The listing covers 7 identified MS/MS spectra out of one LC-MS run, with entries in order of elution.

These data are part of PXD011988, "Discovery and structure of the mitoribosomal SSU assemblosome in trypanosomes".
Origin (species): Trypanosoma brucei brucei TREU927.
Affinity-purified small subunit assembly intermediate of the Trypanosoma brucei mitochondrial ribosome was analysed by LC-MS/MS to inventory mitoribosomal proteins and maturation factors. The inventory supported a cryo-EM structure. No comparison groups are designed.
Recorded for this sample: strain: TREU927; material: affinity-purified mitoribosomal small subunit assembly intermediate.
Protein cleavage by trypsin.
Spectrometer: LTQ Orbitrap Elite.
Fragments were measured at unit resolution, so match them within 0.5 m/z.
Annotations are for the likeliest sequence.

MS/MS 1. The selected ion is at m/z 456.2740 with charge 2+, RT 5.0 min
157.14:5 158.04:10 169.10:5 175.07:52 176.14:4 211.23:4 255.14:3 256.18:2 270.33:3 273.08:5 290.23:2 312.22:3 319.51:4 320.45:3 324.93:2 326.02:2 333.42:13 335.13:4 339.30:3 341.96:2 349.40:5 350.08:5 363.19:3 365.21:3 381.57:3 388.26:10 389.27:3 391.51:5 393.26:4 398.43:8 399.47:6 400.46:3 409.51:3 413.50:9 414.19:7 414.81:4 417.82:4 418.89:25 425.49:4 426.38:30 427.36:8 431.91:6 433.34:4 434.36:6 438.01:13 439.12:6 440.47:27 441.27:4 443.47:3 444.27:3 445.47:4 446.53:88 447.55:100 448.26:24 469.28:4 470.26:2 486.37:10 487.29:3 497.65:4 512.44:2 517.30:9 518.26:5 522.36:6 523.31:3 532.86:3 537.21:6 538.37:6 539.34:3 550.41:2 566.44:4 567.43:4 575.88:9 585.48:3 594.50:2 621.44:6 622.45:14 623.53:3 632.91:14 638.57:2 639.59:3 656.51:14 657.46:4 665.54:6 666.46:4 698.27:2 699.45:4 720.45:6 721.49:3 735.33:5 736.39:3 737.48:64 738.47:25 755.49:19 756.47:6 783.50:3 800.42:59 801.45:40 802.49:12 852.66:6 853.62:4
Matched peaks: 175.07 [y1 +R] | 290.23 [y2 +D] | 486.37 [y4 +PV] | 585.48 [y5 +V] | 656.51 [y6 +A] | 755.49 [y7 +V] | 426.38 [b4] | 622.45 [b6 +PV] | 737.48 [b7 +D] | 158.04 [y1-NH3] | 720.45 [b7-NH3] | 447.55 [precursor-H2O++] | 427.36 [b4 isotope] | 487.29 [y4 isotope] | 623.53 [b6 isotope] | 657.46 [y6 isotope] | 721.49 [b7-NH3 isotope] | 738.47 [b7 isotope] | 756.47 [y7 isotope]
Best hit: RVAVPVDR, probability 99%

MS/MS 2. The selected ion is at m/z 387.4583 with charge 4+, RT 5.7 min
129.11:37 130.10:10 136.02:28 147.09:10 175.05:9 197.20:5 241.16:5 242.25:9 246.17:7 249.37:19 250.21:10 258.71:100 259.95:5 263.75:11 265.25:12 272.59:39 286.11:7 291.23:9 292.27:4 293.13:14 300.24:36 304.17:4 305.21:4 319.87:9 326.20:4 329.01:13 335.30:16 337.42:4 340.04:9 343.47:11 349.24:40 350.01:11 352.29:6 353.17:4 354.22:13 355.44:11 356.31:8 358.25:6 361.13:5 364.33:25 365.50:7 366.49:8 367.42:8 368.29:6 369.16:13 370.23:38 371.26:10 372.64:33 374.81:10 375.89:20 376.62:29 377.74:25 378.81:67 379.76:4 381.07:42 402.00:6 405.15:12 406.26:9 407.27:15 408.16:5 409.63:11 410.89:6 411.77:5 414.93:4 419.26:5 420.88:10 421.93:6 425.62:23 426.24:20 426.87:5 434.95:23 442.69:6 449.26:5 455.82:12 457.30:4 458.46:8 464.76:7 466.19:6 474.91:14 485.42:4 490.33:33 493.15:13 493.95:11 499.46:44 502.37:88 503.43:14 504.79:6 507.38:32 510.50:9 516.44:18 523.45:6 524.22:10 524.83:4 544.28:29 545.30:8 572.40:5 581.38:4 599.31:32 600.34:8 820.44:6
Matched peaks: 175.05 [y1 +R] | 304.17 [y2 +E] | 405.15 [y3 +T] | 599.31 [y5 +PP] | 300.24 [y5++] | 364.33 [y6++ +K] | 420.88 [y7++ +L] | 381.07 [y9+++ +HY] | 407.27 [b3 +RYS] | 544.28 [b4 +H] | 272.59 [b4++] | 354.22 [b5++ +Y] | 820.44 [b6 +L] | 410.89 [b6++] | 474.91 [b7++ +K] | 523.45 [b8++ +P] | 349.24 [b8+++] | 129.11 [a1] | 502.37 [y4 or y8++] | 136.02 [imm. Y] | 408.16 [b3 isotope] | 545.30 [b4 isotope] | 600.34 [y5 isotope]
Best hit: RYSHYLKPPTER, probability 99%

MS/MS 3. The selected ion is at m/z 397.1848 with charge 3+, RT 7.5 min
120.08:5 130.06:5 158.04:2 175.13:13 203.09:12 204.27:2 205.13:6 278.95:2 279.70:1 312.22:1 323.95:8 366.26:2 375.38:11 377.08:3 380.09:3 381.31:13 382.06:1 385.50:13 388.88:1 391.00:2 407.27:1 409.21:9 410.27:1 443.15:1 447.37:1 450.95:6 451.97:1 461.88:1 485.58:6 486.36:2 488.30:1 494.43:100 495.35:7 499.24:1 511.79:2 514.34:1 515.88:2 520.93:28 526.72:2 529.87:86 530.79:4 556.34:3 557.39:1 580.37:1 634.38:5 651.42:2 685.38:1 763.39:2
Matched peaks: 175.13 [y1 +R] | 409.21 [y3 +PH] | 205.13 [y3++] | 556.34 [y4 +F] | 685.38 [y5 +E] | 450.95 [y7++ +SQ] | 494.43 [y8++ +S] | 529.87 [y9++ +A] | 203.09 [b2 +MA] | 377.08 [b4 +SS] | 634.38 [b6 +QE] | 158.04 [y1-NH3] | 520.93 [y9-H2O++] | 120.08 [imm. F] | 410.27 [y3 isotope] | 557.39 [y4 isotope]
Best hit: MASSQEFPHR, probability 99%

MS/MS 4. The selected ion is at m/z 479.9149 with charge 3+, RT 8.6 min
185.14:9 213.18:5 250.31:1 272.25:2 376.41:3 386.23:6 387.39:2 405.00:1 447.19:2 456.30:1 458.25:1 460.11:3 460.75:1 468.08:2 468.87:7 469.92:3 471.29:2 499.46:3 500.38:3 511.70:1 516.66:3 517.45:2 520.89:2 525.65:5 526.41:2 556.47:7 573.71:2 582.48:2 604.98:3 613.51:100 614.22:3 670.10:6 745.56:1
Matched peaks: 556.47 [y10++] | 613.51 [y11++ +N] | 670.10 [y12++ +I] | 213.18 [b2 +VI] | 582.48 [b11++] | 386.23 [y3-H2O] | 185.14 [a2] | 387.39 [y3-H2O isotope]
Best hit: VINAEVVHGDEQK, probability 99%

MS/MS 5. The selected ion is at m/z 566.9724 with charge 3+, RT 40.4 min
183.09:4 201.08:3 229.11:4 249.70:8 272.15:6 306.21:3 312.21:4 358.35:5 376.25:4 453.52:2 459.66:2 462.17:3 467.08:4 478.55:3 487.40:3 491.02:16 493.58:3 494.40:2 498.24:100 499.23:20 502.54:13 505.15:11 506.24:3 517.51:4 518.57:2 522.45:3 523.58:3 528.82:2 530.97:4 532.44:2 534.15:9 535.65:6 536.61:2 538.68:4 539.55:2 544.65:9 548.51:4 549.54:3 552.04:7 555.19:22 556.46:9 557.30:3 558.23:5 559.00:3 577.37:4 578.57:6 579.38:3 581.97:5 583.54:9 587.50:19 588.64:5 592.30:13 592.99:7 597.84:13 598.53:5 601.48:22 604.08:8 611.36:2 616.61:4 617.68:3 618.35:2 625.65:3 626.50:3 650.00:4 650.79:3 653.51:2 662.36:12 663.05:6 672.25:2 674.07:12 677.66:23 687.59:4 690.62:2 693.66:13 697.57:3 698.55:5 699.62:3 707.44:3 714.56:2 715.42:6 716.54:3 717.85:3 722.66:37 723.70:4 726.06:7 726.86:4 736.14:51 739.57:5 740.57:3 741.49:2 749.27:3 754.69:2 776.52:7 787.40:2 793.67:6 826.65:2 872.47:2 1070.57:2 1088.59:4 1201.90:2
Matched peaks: 272.15 [y2 +PR] | 498.24 [y4 +PE] | 611.36 [y5 +L] | 597.84 [y11++] | 736.14 [y13++ +FE] | 491.02 [y13+++] | 229.11 [b2 +LD] | 376.25 [b3 +F] | 505.15 [b4 +E] | 787.40 [b7 +GKP] | 1088.59 [b10 +LTS] | 544.65 [b10++] | 601.48 [b11++ +L] | 592.30 [b11-H2O++] | 662.36 [y12++ or a6] | 499.23 [y4 isotope] | 506.24 [b4 isotope]
Best hit: LDFEGKPLTSLPEPR, probability 99%

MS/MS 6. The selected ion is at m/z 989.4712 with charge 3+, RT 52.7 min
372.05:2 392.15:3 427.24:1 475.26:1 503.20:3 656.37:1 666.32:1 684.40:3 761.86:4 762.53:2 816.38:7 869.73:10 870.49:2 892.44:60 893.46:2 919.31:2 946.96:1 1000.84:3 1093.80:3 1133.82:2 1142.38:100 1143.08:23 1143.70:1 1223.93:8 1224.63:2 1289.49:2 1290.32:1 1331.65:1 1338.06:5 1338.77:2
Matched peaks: 869.73 [y15++] | 919.31 [y16++ +V] | 1000.84 [y17++ +Y] | 1093.80 [y19++ +GE] | 1142.38 [y20++ +P] | 761.86 [y20+++] | 1223.93 [y21++ +Y] | 816.38 [y21+++] | 1289.49 [y22++ +M] | 1338.06 [y23++ +P] | 892.44 [y23+++] | 684.40 [b5] | 372.05 [b3-H2O] | 503.20 [b4-H2O]
Best hit: EYPMYPGEYVPAEHNTLSSLRDELR, probability 90%

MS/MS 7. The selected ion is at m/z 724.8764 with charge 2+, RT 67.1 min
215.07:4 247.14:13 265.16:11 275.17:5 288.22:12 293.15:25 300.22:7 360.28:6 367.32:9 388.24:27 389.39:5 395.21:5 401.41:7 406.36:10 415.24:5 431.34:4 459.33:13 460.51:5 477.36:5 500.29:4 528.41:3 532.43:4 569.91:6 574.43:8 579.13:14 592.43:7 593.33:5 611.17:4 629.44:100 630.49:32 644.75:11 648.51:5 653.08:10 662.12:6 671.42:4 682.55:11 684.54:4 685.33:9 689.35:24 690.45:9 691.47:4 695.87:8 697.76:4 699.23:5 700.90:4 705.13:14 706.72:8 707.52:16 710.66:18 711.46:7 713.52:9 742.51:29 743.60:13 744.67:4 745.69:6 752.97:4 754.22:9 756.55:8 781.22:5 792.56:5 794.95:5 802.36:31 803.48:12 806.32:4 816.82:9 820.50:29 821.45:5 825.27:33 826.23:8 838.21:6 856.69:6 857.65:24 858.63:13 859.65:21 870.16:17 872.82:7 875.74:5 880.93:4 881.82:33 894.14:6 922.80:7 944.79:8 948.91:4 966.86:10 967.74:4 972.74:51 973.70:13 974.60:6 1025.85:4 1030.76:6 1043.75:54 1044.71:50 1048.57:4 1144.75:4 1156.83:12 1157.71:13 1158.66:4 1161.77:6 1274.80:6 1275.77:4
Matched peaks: 288.22 [y2 +LR] | 401.41 [y3 +L] | 532.43 [y4 +M] | 629.44 [y5 +P] | 742.51 [y6 +L] | 857.65 [y7 +D] | 972.74 [y8 +D] | 1043.75 [y9 +A] | 1156.83 [y10 +L] | 579.13 [y10++] | 293.15 [b2 +EY] | 406.36 [b3 +L] | 477.36 [b4 +A] | 592.43 [b5 +D] | 707.52 [b6 +D] | 820.50 [b7 +L] | 1048.57 [b9 +PM] | 1161.77 [b10 +L] | 1274.80 [b11 +L] | 275.17 [b2-H2O] | 388.24 [b3-H2O] | 459.33 [b4-H2O] | 574.43 [b5-H2O] | 689.35 [b6-H2O] | 802.36 [b7-H2O] | 265.16 [a2] | 389.39 [b3-H2O isotope] | 460.51 [b4-H2O isotope] | 630.49 [y5 isotope] | 690.45 [b6-H2O isotope] | 743.60 [y6 isotope] | 803.48 [b7-H2O isotope] | 821.45 [b7 isotope] | 858.63 [y7 isotope] | 973.70 [y8 isotope] | 1275.77 [b11 isotope]
Best hit: EYLADDLPMLLR, probability 99%